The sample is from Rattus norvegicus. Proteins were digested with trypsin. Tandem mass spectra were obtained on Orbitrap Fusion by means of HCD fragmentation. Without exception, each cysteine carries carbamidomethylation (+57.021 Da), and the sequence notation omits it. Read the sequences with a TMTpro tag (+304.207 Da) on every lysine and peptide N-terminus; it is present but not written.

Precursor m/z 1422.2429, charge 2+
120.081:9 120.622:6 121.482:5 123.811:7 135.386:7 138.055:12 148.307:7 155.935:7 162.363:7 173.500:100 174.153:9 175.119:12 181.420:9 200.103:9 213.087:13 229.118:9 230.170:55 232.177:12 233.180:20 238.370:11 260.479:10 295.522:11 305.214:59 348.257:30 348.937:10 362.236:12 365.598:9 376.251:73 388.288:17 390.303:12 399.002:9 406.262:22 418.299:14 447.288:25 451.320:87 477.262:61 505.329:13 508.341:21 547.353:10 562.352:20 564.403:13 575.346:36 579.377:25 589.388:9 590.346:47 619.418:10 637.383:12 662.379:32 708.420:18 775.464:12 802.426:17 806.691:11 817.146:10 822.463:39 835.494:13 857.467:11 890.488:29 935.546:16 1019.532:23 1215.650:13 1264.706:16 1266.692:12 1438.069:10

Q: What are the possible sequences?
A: AAQSLDEMSQTITDLLNEQK
Match confidence: firm, 99%
Lower-ranked matches: none in contention

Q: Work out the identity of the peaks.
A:
305.21 cleaved tag
348.26 a1
376.25 b1
447.29 b2
451.32 y1
547.35 a3
562.35 y2-NH3
575.35 b3
579.38 y2
662.38 b4
708.42 y3
775.46 b5
822.46 y4
890.49 b6
935.55 y5
1019.53 b7
1264.71 y8

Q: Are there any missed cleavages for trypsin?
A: Missed cleavages: none.

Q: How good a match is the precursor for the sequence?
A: m/z (calc) = 1422.2512; error = -5.9 ppm.

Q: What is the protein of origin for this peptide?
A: RB1-inducible coiled-coil protein 1 (Rb1cc1, D3ZHK4), residues 620 to 639.